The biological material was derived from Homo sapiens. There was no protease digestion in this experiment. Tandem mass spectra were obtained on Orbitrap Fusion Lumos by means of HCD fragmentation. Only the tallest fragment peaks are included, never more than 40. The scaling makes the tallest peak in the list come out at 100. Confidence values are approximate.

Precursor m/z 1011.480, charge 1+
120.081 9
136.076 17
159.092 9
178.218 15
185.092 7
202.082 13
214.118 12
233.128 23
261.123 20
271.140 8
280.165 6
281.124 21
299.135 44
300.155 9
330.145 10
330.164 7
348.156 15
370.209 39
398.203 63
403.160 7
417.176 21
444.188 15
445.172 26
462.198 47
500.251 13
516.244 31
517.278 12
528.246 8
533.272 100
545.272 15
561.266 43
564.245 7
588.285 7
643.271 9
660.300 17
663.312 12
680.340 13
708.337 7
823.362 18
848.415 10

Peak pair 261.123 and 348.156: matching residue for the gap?
Gap: 87.033 | Match: serine (S) | Residue mass: 87.032

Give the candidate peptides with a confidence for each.
YPSNVFDGL
ID confidence: confident, 99%

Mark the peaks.
- imm(F), 120.081
- imm(Y), 136.076
- a2, 233.128
- b2, 261.123
- int. PSN-18, 281.124
- int. PSN, 299.135
- b3, 348.156
- int. PSNV, 398.203
- b4-18, 444.188
- b4-17, 445.172
- b4, 462.198
- a5, 533.272
- int. PSNVF, 545.272
- b5, 561.266
- int. PSNVFD, 660.300
- a6, 680.340
- b6, 708.337
- b7, 823.362
- y8, 848.415

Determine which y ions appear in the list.
y8.

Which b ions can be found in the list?
b2, b3, b4, b5, b6 and b7.

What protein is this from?
Two pore channel protein 2 (TPCN2, Q8NHX9), residues 499 to 507.